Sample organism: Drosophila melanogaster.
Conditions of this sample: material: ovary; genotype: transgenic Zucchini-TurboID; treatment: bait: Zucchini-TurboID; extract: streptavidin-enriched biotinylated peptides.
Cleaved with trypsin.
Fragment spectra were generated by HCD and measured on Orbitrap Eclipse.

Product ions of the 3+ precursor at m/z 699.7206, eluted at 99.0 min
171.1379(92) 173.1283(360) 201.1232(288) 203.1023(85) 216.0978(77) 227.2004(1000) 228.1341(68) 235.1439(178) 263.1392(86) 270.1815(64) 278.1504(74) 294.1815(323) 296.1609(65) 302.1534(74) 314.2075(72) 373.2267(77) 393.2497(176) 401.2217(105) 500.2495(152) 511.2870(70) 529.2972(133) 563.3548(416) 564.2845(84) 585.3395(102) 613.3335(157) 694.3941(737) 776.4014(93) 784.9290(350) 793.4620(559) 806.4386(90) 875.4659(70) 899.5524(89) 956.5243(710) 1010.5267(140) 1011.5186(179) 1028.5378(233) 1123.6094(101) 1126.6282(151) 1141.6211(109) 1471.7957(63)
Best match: SLLNTPPTFGIYVMGLVFK (99%)
Elemental formula: C101H157N21O25S
Calculated monoisotopic mass: 2096.1380 Da
Precursor error: +0.9 ppm
Explained intensity: 79%
Backbone bonds with an ion: 12 of 18
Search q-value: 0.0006
Protein match: Phosphoserine aminotransferase (Psat, Q9VAN0)
Species: Drosophila melanogaster
Observed mass: 2096.140 Da
Order not shown by the fragments: S1-L2, N4-T5, P7-F9, G15-L16, F18-K19
Peaks accounted for: 173.1283 = a2, 201.1232 = b2, 216.0978 = NT internal, 228.1341 = LN internal, 235.1439 = YV-CO internal, 263.1392 = YV internal, 270.1815 = GLV internal, 278.1504 = TPP-H2O internal, 294.1815 = y2, 296.1609 = TPP internal, 302.1534 = MGL internal, 314.2075 = b3, 393.2497 = y3, 401.2217 = VMGL internal, 500.2495 = PPTFG internal, 511.2870 = b5-H2O, 529.2972 = b5, 563.3548 = y5, 613.3335 = PPTFGI internal, 694.3941 = y6, 784.9290 = y14^2, 793.4620 = y7, 806.4386 = b8-H2O, 956.5243 = y8, 1010.5267 = b10-H2O, 1011.5186 = b10-NH3, 1028.5378 = b10, 1123.6094 = b11-H2O, 1126.6282 = y10, 1141.6211 = b11, 1471.7957 = y13